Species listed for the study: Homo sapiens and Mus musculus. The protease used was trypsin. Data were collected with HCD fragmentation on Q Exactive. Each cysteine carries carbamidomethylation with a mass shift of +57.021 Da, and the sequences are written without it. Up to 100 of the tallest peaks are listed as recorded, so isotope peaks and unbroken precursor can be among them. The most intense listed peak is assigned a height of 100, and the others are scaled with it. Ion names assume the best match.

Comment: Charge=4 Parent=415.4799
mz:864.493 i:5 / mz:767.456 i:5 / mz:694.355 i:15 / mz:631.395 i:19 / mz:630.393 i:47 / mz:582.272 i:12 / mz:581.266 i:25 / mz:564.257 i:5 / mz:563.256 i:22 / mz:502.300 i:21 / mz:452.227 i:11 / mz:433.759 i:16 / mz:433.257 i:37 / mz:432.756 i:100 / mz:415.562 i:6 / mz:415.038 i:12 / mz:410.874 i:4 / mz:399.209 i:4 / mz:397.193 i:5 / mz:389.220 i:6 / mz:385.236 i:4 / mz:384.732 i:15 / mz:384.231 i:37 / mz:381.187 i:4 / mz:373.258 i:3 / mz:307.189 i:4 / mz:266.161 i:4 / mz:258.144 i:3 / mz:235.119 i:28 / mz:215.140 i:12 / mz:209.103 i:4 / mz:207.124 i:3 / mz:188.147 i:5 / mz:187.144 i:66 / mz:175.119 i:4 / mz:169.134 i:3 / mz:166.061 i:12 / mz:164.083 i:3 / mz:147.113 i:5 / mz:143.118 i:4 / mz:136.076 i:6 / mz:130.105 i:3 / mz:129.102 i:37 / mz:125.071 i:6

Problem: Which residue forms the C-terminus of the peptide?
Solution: Arginine (R).

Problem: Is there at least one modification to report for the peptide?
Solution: Negative.

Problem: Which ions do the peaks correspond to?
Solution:
m/z 175.119: y1
m/z 187.144: a2
m/z 188.147: a2+i
m/z 207.124: internal-PH-CO
m/z 209.103: internal-AH
m/z 215.140: b2
m/z 235.119: internal-PH
m/z 258.144: internal-KE
m/z 266.161: internal-HK
m/z 307.189: y5-NH3²⁺
m/z 373.258: y3
m/z 381.187: internal-HKD
m/z 384.231: y6²⁺
m/z 384.732: y6²⁺+i
m/z 385.236: y6²⁺+2i
m/z 432.756: y7²⁺
m/z 433.257: y7²⁺+i
m/z 433.759: y7²⁺+2i
m/z 452.227: internal-AHKD
m/z 502.300: y4
m/z 630.393: y5
m/z 631.395: y5+i
m/z 767.456: y6

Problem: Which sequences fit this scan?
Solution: TLEAHKDPHKEVVR - 99%